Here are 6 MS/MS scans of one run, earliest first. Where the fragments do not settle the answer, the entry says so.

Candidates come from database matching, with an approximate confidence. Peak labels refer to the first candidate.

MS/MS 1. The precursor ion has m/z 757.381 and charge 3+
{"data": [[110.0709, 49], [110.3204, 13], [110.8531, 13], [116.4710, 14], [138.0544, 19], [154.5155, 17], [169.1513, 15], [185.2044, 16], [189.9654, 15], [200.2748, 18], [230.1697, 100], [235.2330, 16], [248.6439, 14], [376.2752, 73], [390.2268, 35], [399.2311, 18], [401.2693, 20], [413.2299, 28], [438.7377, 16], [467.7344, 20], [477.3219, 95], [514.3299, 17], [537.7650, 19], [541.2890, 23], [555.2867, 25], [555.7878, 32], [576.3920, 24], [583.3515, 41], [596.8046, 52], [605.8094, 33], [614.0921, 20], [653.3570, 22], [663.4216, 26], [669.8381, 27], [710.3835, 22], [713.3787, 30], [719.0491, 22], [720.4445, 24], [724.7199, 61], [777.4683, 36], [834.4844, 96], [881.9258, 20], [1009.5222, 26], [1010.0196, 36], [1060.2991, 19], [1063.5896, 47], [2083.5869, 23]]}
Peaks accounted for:
y1+ +K[TMT6plex]	376.2752
y2+ +T	477.3219
y3+ +V	576.3920
y4+ +S	663.4216
y5+ +G	720.4445
y6+ +G	777.4683
y7+ +G	834.4844
y9+ +TQ	1063.5896
b3+ +[TMT6plex]-GRA	514.3299
b6++ +SSH	413.2299
b4-H2O+	583.3515
b9-H3PO4++	555.2867
b10-H3PO4++	605.8094
b11-H3PO4++	669.8381
p-H3PO4+++	724.7199
immonium H	110.0709
intact tag	230.1697
b9-H3PO4++ M+1	555.7878
Top candidate: [TMT6plex]-GRASSHS[Phospho]SQTQGGGSVTK[TMT6plex]
Estimated confidence: tentative, 60%
Alternative assignments: [TMT6plex]-GRASSHSS[Phospho]QTQGGGSVTK[TMT6plex] [speculative, 30%]

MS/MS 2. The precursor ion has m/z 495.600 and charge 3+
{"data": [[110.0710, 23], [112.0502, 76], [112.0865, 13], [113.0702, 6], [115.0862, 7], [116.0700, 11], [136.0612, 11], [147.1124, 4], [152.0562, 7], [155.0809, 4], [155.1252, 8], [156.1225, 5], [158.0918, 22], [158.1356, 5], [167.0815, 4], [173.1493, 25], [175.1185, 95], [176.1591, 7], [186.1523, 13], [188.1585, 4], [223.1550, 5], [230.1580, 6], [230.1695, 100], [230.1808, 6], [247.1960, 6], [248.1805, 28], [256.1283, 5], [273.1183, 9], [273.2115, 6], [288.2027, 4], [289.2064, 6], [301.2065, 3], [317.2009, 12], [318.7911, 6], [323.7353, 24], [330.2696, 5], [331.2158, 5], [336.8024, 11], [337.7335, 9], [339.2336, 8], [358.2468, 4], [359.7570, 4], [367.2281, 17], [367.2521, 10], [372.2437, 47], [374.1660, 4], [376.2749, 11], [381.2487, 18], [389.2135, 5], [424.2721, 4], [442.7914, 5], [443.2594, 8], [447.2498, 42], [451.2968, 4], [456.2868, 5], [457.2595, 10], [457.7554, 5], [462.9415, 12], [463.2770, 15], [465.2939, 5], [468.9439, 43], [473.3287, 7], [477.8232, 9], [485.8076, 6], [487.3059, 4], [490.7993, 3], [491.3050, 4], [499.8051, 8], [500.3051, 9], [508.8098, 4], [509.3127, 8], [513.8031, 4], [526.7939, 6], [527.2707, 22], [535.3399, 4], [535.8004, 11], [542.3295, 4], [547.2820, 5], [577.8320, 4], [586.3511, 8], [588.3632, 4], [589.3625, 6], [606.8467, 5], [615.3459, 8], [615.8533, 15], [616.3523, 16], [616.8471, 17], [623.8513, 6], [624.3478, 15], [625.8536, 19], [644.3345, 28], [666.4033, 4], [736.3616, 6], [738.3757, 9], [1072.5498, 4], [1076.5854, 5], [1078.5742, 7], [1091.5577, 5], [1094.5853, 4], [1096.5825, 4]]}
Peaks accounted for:
y1+ +R	175.1185
y3+ +VD	389.2135
y5+ +AS	547.2820
y6+ +P	644.3345
b1+ +[TMT6plex]-S	317.2009
b2++ +K[TMT6plex]	337.7335
b6+	1096.5825
y1-NH3+	158.0918
y2-NH3+	273.1183
b3-H3PO4++	372.2437
b5-H3PO4++	456.2868
b6-H2O+	1078.5742
b6-H3PO4++	499.8051
b8-H3PO4++	606.8467
a1+	289.2064
p-H3PO4+++	462.9415
internal-PAS	256.1283
immonium R-NH3	112.0865
intact tag	230.1695
p-H3PO4+++ M+1	463.2770
b6-H3PO4++ M+1	500.3051
Top candidate: [TMT6plex]-SK[TMT6plex]S[Phospho]PASVDR
Estimated confidence: firm, 98%
Mods: a TMT 6/10/11-plex tag on the N-terminus, a TMT 6/10/11-plex tag on K2 and phosphorylation on S3
Monoisotopic mass: 1483.7802 Da

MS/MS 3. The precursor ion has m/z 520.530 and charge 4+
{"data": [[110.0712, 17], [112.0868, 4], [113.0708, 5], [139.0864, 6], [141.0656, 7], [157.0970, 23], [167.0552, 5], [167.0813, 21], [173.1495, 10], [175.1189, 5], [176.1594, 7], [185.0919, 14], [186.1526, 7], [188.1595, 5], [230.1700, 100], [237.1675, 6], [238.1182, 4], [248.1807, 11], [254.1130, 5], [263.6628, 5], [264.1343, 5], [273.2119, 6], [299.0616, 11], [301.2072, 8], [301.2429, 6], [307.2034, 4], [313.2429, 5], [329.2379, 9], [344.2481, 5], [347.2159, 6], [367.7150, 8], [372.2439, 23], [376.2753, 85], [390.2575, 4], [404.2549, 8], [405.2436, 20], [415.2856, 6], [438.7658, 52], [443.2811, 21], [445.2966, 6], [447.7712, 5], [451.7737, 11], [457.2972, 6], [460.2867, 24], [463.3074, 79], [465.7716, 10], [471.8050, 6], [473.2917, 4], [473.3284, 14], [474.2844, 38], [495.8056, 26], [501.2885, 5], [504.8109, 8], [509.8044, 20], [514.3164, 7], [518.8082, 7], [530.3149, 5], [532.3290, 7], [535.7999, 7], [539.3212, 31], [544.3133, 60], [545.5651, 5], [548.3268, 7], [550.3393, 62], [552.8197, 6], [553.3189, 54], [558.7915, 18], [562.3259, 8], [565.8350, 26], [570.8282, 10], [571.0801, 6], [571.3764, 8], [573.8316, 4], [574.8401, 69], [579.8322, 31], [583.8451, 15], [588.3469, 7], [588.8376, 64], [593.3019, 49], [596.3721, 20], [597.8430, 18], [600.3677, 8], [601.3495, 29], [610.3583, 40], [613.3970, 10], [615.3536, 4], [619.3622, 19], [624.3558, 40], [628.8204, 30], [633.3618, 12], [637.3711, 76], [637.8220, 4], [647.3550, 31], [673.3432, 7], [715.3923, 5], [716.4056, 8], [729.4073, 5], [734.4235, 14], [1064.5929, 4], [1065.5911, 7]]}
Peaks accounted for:
y1+ +K[TMT6plex]	376.2753
y2+ +S	463.3074
y3+ +S	550.3393
y4+ +S	637.3711
y5+ +P	734.4235
y5++	367.7150
b1+ +[TMT6plex]-V	329.2379
b2+ +Q	457.2972
b3+ +R	613.3970
b3++	307.2034
b5++ +PP	404.2549
b8++ +S[Phospho]AA	558.7915
b10++ +SA	637.8220
b11++ +A	673.3432
y2-H2O+	445.2966
y3-H2O+	532.3290
y4-H2O+	619.3622
b3-NH3+	596.3721
b4-NH3++	347.2159
b6-H3PO4++	438.7658
b7-H3PO4++	474.2844
b8-H3PO4++	509.8044
b9-H3PO4++	553.3189
b9-H2O++	593.3019
b10-H3PO4++	588.8376
b10-H2O++	628.8204
b11-H3PO4++	624.3558
a1+	301.2429
internal-PS-CO	157.0970
internal-PS-H2O	167.0813
internal-PS	185.0919
immonium R-NH3	112.0868
intact tag	230.1700
Top candidate: [TMT6plex]-VQRPPS[Phospho]AASAAPSSSK[TMT6plex]
Estimated confidence: firm, 99%
Mods: a TMT 6/10/11-plex tag on the N-terminus, phosphorylation on S6 and a TMT 6/10/11-plex tag on K16
Monoisotopic mass: 2078.0927 Da

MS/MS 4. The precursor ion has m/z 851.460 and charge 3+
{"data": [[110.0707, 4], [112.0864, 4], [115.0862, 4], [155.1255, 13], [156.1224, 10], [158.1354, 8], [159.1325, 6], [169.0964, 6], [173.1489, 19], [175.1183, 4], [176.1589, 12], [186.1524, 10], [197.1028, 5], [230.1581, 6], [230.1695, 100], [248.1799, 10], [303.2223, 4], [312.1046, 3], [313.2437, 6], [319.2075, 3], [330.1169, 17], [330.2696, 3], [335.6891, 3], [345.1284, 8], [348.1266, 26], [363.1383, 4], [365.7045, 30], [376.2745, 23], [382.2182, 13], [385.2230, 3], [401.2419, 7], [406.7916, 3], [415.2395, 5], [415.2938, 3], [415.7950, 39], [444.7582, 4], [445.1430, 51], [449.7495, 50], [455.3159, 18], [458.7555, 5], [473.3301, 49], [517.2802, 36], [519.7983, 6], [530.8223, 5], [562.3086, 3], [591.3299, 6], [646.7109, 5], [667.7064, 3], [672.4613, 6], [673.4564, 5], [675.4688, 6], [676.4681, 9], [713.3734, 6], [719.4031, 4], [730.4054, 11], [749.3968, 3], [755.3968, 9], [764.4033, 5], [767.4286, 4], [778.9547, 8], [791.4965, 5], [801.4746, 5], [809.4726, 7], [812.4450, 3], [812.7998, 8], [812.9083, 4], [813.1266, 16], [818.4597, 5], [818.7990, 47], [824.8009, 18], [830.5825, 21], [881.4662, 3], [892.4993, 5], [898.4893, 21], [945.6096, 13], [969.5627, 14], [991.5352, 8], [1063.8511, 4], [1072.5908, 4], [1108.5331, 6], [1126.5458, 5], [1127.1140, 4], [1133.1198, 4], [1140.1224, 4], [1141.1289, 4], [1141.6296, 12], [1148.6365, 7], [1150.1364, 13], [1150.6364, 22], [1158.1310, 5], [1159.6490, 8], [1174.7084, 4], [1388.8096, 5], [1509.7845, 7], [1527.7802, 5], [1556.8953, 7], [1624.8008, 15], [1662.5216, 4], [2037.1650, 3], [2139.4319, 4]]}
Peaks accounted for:
y1+ +K[TMT6plex]	376.2745
y2+ +P	473.3301
y3+ +K[TMT6plex]	830.5825
y3++	415.7950
y4+ +D	945.6096
y5++ +D	530.8223
y9+	1388.8096
y11+ +PA	1556.8953
y11++	778.9547
b3+ +[TMT6plex]-TAD	517.2802
b5+ +GR	730.4054
b5++	365.7045
b6++ +V	415.2395
y2-H2O+	455.3159
y15-H3PO4++	969.5627
b5-NH3+	713.3734
b6-NH3+	812.4450
b7-H3PO4+	898.4893
b7-H3PO4++	449.7495
b10-H3PO4++	562.3086
b14-H3PO4+	1509.7845
b14-H3PO4++	755.3968
b15-H3PO4+	1624.8008
b15-H3PO4++	812.9083
b16-H3PO4++	991.5352
a1+	303.2223
p-H3PO4+++	818.7990
internal-PA	169.0964
immonium R-NH3	112.0864
intact tag	230.1695
Top candidate: [TMT6plex]-TADGRVS[Phospho]PAGGTLDDK[TMT6plex]PK[TMT6plex]
Estimated confidence: firm, 99%
Mods: a TMT 6/10/11-plex tag on the N-terminus, phosphorylation on S7, a TMT 6/10/11-plex tag on K16 and a TMT 6/10/11-plex tag on K18
Monoisotopic mass: 2551.3616 Da

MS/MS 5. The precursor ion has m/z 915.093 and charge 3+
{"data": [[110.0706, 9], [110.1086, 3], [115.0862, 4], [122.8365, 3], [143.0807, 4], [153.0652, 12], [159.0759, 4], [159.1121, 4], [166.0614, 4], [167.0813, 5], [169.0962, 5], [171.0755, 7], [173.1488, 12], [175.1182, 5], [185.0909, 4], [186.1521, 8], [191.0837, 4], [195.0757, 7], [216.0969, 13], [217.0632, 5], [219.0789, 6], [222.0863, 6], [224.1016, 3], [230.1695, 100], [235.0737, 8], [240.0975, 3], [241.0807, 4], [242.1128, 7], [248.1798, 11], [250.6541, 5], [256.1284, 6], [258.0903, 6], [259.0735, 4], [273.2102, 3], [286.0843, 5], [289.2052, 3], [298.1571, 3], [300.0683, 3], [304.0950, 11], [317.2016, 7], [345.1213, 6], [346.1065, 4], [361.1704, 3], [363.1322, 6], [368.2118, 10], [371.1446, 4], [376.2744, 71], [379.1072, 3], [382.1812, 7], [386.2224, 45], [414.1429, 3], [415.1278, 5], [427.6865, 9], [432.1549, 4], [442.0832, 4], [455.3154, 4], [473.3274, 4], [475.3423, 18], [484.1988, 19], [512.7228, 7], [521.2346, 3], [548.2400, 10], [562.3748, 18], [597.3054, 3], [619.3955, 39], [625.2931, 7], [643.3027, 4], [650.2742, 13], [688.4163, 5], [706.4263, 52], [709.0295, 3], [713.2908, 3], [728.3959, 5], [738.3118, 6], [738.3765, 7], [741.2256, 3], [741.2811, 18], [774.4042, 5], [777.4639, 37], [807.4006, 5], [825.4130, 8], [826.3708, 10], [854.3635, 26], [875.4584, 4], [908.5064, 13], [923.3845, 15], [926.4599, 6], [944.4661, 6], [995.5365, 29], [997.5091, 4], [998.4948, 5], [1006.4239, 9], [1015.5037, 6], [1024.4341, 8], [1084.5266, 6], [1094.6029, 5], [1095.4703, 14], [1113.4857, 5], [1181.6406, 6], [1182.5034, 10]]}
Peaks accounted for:
y1+ +K[TMT6plex]	376.2744
y2+ +V	475.3423
y3+ +S	562.3748
y4+ +G	619.3955
y5+ +S	706.4263
y6+ +A	777.4639
y7+ +M	908.5064
y8+ +S	995.5365
y9+ +V	1094.6029
y10+ +S	1181.6406
b1+ +[TMT6plex]-S	317.2016
b2+ +S[Phospho]	484.1988
b4+ +PC[Carbamidomethyl]	741.2811
b5+ +L	854.3635
b8+ +STA	1113.4857
y5-H2O+	688.4163
b2-H3PO4+	386.2224
b4-H3PO4+	643.3027
b6-H2O+	923.3845
b7-H3PO4+	944.4661
b7-H2O+	1024.4341
b8-H3PO4+	1015.5037
b8-H2O+	1095.4703
b9-H2O+	1182.5034
a1+	289.2052
a4+	713.2908
a5+	826.3708
internal-AS	159.0759
internal-SM-CO	191.0837
internal-SQ	216.0969
internal-M[Oxidation]S-H2O	217.0632
internal-SM	219.0789
internal-M[Oxidation]S	235.0737
internal-PC[Carbamidomethyl]	258.0903
internal-SQM[Oxidation]-H2O	345.1213
internal-SSVS	361.1704
internal-SQM[Oxidation]	363.1322
intact tag	230.1695
Top candidate: [TMT6plex]-SS[Phospho]PC[Carbamidomethyl]LSTASQM[Oxidation]SSVSMASGSVK[TMT6plex]
Estimated confidence: firm, 98%
Mods: a TMT 6/10/11-plex tag on the N-terminus, phosphorylation on S2, carbamidomethylation on C4, oxidation on M11 and a TMT 6/10/11-plex tag on K22
Monoisotopic mass: 2742.2681 Da

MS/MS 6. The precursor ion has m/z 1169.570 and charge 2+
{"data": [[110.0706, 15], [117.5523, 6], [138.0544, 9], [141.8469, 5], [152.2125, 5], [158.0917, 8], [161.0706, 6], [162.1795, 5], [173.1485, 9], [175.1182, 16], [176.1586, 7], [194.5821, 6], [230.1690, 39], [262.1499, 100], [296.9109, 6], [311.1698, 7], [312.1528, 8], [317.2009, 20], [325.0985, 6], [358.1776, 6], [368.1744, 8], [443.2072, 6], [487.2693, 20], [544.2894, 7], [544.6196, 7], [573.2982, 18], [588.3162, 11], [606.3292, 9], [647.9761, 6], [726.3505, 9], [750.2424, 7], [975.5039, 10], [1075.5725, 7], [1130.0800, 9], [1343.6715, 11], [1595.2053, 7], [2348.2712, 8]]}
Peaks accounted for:
y1+ +R	175.1182
y2+ +S	262.1499
y5+ +PVD	573.2982
y9+	975.5039
b1+ +[TMT6plex]-S	317.2009
y1-NH3+	158.0917
b3-H2O+	487.2693
b4-H3PO4+	588.3162
internal-PNV	311.1698
internal-PVD	312.1528
internal-VHM	368.1744
immonium H	110.0706
intact tag	230.1690
Top candidate: [TMT6plex]-STST[Phospho]PNVHMVSTTLPVDSR
Estimated confidence: speculative, 35%
Alternative assignments: [TMT6plex]-STS[Phospho]TPNVHMVSTTLPVDSR [speculative, 30%]; [TMT6plex]-STSTPNVHMVS[Phospho]TTLPVDSR [speculative, 10%]; [TMT6plex]-ST[Phospho]STPNVHMVSTTLPVDSR [speculative, 5%]

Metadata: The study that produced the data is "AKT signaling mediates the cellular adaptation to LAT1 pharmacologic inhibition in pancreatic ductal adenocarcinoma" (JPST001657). The sample analysed here came from Homo sapiens. Cleaved with trypsin. Which instrument? Q Exactive.